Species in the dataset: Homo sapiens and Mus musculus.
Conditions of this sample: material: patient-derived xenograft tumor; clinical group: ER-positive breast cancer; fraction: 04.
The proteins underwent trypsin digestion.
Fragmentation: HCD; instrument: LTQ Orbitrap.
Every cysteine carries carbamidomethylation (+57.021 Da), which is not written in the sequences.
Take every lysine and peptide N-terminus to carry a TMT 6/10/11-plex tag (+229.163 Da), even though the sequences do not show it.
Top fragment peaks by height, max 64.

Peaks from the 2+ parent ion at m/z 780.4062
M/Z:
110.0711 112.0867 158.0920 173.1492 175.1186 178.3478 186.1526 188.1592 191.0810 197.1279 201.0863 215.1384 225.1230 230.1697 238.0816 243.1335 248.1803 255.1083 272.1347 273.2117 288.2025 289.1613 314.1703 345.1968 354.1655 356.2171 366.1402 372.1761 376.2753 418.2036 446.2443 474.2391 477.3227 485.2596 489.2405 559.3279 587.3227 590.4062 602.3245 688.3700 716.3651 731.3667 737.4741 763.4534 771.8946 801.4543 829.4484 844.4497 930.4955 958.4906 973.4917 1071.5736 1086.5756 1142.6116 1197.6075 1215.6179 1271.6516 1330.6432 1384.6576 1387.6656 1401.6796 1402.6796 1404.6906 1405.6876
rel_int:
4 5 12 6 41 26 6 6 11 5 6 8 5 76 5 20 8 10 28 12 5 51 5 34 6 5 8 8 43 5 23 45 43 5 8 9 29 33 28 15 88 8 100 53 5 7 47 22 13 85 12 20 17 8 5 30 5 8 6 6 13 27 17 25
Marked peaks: 716.3651 b4, 958.4906 b6, 230.1697 intact tag, 289.1613 y2, 829.4484 b5, 474.2391 b2, 175.1186 y1, 345.1968 b1, 1215.6179 y10, 587.3227 b3, 272.1347 y2-NH3, 602.3245 y5, 446.2443 a2, 844.4497 y7, 1071.5736 b7, 243.1335 int(EL), 1086.5756 y9, 688.3700 a4, 930.4955 a6, 158.0920 y1-NH3, 973.4917 y8, 559.3279 a3, 1142.6116 b8, 372.1761 int(ELE), 489.2405 y4, 731.3667 y6, 215.1384 int(EL-CO), 801.4543 a5, 201.0863 int(AE), 354.1655 int(ELE-H2O), 1197.6075 y10-H2O, 485.2596 int(ELEL), 112.0867 R-NH3 immonium, 225.1230 int(EL-H2O), 418.2036 y3, 314.1703 int(ELA), 356.2171 int(LEL), 1271.6516 b9, 771.8946 precursor-NH3²⁺
Candidates: {"DELELELAENR": "high"}
Mods: only the fixed ones | Elemental formula: C63[13C]4H111N16[15N]O25 | Share of listed intensity explained: 63% | Protein's organism: Homo sapiens | Residues whose order the peaks leave open: none